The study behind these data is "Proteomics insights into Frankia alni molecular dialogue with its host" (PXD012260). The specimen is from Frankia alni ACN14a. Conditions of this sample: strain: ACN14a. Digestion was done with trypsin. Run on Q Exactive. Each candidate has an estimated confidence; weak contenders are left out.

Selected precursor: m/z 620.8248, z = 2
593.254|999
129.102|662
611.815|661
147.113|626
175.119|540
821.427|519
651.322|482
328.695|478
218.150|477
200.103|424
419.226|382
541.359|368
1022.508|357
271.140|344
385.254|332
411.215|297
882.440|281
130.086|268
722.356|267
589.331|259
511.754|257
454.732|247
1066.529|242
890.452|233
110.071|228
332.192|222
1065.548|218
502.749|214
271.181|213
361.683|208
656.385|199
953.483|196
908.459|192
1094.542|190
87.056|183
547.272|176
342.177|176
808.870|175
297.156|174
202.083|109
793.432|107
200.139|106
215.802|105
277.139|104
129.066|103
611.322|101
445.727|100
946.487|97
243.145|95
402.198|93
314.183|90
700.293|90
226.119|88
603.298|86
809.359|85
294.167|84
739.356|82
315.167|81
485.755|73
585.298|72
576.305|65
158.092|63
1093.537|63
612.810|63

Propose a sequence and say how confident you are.
AGAAAGADDRPLR
Estimated confidence: near certain

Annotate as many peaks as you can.
611.815  precursor-H2O 2+
175.119  y1
200.103  b3
541.359  y4
271.140  b4
385.254  y3
882.440  y8-NH3
1066.529  b12
271.181  y2-NH3
656.385  y5
953.483  y9-NH3
342.177  b5
129.066  b2
243.145  a4
314.183  a5
700.293  b9
485.755  y9 2+
585.298  y12 2+
576.305  y12-H2O 2+
158.092  y1-NH3
Likely also present: HRIEDAVSNAK, 2+, precursor 620.32. Ions: y1 147.113, y2 218.150, b2 294.167, y3 332.192, y4 419.226, y6 589.331, b5 651.322, b6 722.356, b7 821.427, b8 908.459, y9 946.487, b9 1022.508, b10 1093.537